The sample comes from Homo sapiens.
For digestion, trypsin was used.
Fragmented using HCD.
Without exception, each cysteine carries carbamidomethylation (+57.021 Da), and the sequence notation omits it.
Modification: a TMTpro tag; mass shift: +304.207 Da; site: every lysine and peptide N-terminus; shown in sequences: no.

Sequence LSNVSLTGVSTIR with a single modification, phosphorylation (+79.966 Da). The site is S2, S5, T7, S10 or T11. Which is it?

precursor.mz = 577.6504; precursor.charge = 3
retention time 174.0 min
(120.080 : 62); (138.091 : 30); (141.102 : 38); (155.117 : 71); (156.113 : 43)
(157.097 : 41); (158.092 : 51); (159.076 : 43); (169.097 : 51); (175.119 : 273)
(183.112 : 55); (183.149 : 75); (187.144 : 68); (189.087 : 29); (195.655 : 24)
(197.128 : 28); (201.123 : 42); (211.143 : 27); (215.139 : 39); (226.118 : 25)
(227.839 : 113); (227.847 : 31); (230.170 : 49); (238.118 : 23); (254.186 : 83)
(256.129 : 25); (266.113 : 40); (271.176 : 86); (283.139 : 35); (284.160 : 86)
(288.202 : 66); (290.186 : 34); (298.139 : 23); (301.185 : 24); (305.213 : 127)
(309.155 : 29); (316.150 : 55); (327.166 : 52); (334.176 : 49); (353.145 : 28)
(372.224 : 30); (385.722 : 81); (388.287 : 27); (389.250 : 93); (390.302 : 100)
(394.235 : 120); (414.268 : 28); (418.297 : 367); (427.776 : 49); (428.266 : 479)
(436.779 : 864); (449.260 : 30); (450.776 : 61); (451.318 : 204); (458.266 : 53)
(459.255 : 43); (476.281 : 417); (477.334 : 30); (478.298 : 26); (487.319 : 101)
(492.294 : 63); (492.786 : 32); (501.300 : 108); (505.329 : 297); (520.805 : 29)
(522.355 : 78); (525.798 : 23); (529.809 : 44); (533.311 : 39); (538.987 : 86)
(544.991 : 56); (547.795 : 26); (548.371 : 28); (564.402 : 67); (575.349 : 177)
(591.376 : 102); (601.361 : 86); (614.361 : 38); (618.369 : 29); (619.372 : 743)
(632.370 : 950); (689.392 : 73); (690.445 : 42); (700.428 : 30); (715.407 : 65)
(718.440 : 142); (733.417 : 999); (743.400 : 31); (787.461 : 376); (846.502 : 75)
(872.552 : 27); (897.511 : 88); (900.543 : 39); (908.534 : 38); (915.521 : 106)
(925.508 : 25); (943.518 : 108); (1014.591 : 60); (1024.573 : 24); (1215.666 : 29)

So it is S5: LSNVS(+79.97)LTGVSTIR. S5 fits y7+ at 733.417 and y8+ at 846.502; the alternative, T7, fails to. The evidence from b2+ at 505.329, b3+ at 619.372 and b4+ at 718.440 fits S5 and not S2. The signal assigned to y4+ at 476.281, y6+ at 632.370 and y7+ at 733.417 is compatible with S5 and not with S10.

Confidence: firm, 99%
Marked peaks:
733.417 y7+
632.370 y6+
619.372 b3+
476.281 y4+
787.461 b5-H3PO4+
418.297 b1+
505.329 b2+
175.119 y1+
575.349 y5+
718.440 b4+
305.213 cleaved tag
915.521 y9-H3PO4+
591.376 a3+
487.319 b2-H2O+
390.302 a1+
389.250 y3+
271.176 y2-NH3+
601.361 b3-H2O+
846.502 y8+
187.144 internal LT-CO
288.202 y2+
715.407 y7-H2O+
1014.591 y10-H3PO4+
544.991 prec-H3PO4+++
458.266 y4-H2O+
158.092 y1-NH3+
459.255 y4-NH3+
159.076 internal TG
690.445 a4+
157.097 internal GV
215.139 internal LT
900.543 b6-H3PO4+
614.361 y6-H2O+
372.224 y3-NH3+
477.334 a2+
700.428 b4-H2O+
189.087 internal ST
1215.666 y12-H3PO4+
197.128 internal LT-H2O